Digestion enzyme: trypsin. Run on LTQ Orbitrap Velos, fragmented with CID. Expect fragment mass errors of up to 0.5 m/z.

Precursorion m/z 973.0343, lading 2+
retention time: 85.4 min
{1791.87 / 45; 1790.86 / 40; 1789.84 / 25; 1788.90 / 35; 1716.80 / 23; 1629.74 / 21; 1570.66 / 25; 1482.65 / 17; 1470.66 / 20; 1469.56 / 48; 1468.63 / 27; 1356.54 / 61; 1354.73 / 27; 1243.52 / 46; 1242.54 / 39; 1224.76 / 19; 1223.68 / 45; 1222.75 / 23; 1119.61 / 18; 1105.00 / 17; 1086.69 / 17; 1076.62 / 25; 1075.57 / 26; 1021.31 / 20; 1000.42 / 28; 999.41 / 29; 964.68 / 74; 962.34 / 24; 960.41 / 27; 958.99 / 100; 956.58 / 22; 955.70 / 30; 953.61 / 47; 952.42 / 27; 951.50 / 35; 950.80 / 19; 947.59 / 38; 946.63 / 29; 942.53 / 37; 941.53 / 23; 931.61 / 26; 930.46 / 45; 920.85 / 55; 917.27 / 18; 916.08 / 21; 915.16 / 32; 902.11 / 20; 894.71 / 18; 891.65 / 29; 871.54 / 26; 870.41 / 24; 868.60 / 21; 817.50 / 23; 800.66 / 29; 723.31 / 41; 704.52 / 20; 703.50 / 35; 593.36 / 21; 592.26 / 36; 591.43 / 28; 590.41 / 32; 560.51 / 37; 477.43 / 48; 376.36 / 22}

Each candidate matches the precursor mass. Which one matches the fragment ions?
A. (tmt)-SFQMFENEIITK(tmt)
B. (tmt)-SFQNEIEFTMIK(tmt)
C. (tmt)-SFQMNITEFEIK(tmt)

Best fit: A
Matched b and y ions by option: 13 for A, 4 for B and 6 for C.

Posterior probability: 0.99
Matched peaks: 376.36 y1; 477.43 y2; 590.41 y3; 703.50 y4; 946.63 y6; 1075.57 y7; 1222.75 y8; 592.26 b3; 723.31 b4; 870.41 b5; 999.41 b6; 1242.54 b8; 1468.63 b10; 704.52 y4 iso1